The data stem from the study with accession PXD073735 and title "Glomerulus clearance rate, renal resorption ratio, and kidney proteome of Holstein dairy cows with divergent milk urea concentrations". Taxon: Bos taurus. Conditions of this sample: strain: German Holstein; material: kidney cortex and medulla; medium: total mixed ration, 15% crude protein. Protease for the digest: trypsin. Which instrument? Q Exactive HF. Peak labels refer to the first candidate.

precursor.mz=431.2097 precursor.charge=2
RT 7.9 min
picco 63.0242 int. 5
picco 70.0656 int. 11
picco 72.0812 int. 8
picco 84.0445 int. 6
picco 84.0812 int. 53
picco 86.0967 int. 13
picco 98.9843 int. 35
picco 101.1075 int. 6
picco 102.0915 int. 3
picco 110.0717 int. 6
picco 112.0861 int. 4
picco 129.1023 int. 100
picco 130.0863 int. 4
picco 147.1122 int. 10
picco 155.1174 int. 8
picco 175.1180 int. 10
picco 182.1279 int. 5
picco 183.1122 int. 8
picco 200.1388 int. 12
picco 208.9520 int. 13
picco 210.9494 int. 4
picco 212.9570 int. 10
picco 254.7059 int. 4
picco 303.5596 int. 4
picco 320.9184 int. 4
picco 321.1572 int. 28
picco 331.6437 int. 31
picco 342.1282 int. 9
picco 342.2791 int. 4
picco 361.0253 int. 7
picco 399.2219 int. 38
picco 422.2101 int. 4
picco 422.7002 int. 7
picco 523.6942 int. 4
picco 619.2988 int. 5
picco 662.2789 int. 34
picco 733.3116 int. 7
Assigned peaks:
  147.11 y1 +K
  321.16 y2 +C[+71.0371]
  662.28 y5 +PED
  331.64 y5++
  733.31 y6 +A
  200.14 b2 +KA
  129.10 y1-H2O
  130.09 y1-NH3
  182.13 b2-H2O
  183.11 b2-NH3
  101.11 a1
  422.70 p-NH3++
  342.13 int PED
  70.07 Imm-P
  84.04 Imm-E-H2O
  84.08 Imm-K-NH3
Best hit: KAPEDC[+71.0371]K
Probability: 95%
Alternatives: -
Modified residues: propionamide on C6
Formula: C35H60N10O13S
Error: -1.6 ppm
Share of listed intensity explained: 63%
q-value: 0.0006
Source protein: Alpha-2-antiplasmin (SERPINF2, P28800)
Location: 66-72
Stretches of unproven order: P3-D5